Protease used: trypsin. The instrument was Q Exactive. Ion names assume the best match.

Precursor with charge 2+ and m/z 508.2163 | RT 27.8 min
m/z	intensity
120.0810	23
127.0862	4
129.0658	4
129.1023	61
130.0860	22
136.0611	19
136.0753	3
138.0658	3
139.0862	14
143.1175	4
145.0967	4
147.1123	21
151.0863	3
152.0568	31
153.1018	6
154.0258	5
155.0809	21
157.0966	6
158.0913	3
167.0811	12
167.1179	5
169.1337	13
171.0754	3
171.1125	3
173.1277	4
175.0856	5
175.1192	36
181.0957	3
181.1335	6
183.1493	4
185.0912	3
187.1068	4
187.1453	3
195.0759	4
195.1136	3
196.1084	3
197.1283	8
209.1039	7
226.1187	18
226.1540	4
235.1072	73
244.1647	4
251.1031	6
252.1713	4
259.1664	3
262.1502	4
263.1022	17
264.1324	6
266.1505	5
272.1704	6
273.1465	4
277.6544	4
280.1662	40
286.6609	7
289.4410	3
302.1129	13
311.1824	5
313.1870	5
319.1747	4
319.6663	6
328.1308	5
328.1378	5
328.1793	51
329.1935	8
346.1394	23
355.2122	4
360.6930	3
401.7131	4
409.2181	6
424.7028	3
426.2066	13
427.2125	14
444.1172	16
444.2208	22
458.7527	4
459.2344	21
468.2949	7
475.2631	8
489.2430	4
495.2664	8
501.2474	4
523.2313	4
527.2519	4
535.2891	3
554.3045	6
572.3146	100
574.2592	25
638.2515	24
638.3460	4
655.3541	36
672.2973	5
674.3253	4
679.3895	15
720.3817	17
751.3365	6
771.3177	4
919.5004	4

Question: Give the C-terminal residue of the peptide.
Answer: K = lysine.

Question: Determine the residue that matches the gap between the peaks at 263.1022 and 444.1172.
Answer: A gap of 181.0150 fits threonine (T) with phosphorylation, residue mass 181.0140.

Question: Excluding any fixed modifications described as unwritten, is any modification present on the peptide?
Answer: Yes. Mods: phosphorylation on T3.

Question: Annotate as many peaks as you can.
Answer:
y1 +K	147.1123
y4 +GRD	475.2631
y5 +P	572.3146
y5^2	286.6609
b2 +DF	263.1022
b3 +T(+79.97)	444.1172
y1-H2O	129.1023
y1-NH3	130.0860
y5-H2O	554.3045
y5-H2O^2	277.6544
y6-H3PO4	655.3541
y6-H3PO4^2	328.1793
y7-H3PO4^2	401.7131
b3-H3PO4	346.1394
a2	235.1072
int PGR	311.1824
int PGRD	426.2066
F immonium	120.0810

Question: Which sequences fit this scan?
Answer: DFT(+79.97)PGRDK (confidence 0.98)